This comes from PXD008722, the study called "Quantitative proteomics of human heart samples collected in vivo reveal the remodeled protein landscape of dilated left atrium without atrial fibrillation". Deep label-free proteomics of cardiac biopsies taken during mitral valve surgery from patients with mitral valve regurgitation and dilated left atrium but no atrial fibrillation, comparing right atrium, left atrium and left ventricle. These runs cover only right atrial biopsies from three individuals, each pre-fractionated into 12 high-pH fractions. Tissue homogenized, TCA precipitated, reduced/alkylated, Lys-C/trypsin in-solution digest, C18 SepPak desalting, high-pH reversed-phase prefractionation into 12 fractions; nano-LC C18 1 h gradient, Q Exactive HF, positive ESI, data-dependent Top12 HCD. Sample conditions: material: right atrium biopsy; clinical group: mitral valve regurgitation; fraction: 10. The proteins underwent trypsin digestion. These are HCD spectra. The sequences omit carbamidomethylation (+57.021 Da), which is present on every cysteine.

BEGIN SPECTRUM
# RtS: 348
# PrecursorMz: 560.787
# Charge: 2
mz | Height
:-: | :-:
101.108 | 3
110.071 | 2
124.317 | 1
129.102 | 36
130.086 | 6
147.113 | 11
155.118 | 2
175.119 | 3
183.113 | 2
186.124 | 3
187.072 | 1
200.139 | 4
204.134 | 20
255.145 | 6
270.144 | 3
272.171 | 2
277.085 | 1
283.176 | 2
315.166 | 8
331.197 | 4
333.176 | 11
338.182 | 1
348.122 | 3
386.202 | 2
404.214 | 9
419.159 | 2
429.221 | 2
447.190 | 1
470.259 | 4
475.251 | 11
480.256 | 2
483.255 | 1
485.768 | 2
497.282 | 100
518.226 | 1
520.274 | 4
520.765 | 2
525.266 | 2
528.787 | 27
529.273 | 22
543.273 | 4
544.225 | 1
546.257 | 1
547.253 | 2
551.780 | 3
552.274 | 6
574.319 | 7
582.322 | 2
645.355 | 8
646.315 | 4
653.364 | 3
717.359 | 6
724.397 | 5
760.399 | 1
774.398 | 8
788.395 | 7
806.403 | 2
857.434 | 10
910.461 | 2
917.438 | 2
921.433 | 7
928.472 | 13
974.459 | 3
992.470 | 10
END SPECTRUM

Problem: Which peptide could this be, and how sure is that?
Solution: KAM[+15.9949]EAVAAQ[+0.9840]GK (99%)

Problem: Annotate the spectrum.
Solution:
147.11  y1
204.13  y2
333.18  y3
404.21  y4
475.25  y5
574.32  y6
645.36  y7
774.40  y8
921.43  y9
992.47  y10
200.14  b2
547.25  b5
646.32  b6
717.36  b7
788.40  b8
917.44  b9
974.46  b10
129.10  y1-H2O
130.09  y1-NH3
186.12  y2-H2O
315.17  y3-H2O
386.20  y4-H2O
857.43  y9-CH4SO
928.47  y10-CH4SO
183.11  b2-NH3
283.18  b3-CH4SO
483.26  b5-CH4SO
582.32  b6-CH4SO
653.36  b7-CH4SO
724.40  b8-CH4SO
910.46  b10-CH4SO
101.11  a1
760.40  a8
528.79  prec-CH4SO++
551.78  prec-H2O++
552.27  prec-NH3++
348.12  internal AM[+15.9949]E
419.16  internal AM[+15.9949]EA
447.19  internal M[+15.9949]EAV

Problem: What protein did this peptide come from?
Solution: Phosphoglycerate mutase 2 (PGAM2, P15259), residues 241 to 251 (other genes whose proteins hold it: 1).

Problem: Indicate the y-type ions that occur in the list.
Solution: y1, y2, y3, y4, y5, y6, y7, y8, y9 and y10.

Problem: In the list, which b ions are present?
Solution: b2, b5, b6, b7, b8, b9 and b10.